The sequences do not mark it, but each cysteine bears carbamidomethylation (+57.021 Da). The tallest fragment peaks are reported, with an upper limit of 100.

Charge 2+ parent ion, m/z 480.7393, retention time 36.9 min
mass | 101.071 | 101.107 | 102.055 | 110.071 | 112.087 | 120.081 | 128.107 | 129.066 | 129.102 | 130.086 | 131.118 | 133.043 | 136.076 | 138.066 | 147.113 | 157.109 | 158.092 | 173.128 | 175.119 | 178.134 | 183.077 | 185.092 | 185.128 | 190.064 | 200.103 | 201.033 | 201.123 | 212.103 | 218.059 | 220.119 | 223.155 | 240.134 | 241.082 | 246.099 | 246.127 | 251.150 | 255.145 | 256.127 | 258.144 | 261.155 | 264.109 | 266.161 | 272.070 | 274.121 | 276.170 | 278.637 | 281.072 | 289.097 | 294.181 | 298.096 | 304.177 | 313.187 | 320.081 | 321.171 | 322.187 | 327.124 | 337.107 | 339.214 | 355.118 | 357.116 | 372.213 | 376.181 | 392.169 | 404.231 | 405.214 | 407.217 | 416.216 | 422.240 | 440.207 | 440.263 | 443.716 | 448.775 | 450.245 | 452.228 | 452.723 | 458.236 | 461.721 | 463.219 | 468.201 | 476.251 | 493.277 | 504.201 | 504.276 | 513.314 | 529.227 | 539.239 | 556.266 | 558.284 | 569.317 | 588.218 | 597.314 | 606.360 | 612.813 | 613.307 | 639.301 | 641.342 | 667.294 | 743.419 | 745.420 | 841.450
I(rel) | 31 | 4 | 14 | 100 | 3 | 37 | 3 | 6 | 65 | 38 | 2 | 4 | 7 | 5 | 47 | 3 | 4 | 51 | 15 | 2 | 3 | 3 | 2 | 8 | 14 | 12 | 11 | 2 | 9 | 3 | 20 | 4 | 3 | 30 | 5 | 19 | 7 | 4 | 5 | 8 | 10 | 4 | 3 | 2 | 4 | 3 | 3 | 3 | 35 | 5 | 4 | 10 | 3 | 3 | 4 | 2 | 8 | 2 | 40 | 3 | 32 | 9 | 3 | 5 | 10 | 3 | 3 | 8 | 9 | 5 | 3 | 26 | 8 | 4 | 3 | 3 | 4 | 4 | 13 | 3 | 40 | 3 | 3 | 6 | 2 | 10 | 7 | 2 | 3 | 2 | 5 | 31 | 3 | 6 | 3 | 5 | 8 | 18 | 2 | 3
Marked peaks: 110.071 = imm H, 129.102 = y1-18, 147.113 = y1, 493.277 = y4, 355.118 = b3, 130.086 = y1-17, 120.081 = imm F, 294.181 = y2, 372.213 = y6^2+, 101.071 = imm Q, 606.360 = y5, 223.155 = HI-28 internal, 251.150 = HI internal, 743.419 = y6, 200.103 = AQ internal, 468.201 = b4, 313.187 = IAQ internal, 539.239 = b5, 405.214 = y3-17, 440.207 = a4, 218.059 = b2, 337.107 = b3-18, 450.245 = HIAQ internal, 422.240 = y3, 190.064 = a2, 667.294 = b6, 298.096 = CH internal, 404.231 = y3-18, 101.107 = imm K, 452.228 = y7^2+, 276.170 = y2-18, 322.187 = HIA internal, 133.043 = imm C(cam), 443.716 = y7-17^2+, 476.251 = y4-17, 639.301 = a6, 185.128 = IA internal, 327.124 = a3
Possible sequences:
1. GCHIAQFK - high
Mods: only the fixed ones
Molecular formula: C42H65N13O11S
Precursor error: -0.7 ppm
Share of listed intensity explained: 66%
Cleavages seen: 7 of 7
Neutral mass: 959.464 Da

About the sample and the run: The specimen is from Homo sapiens. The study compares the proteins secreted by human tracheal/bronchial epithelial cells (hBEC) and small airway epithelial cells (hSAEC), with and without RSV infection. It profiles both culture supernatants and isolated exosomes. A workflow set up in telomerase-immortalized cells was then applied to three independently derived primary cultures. The protease here was trypsin. Tandem mass spectra were obtained by HCD.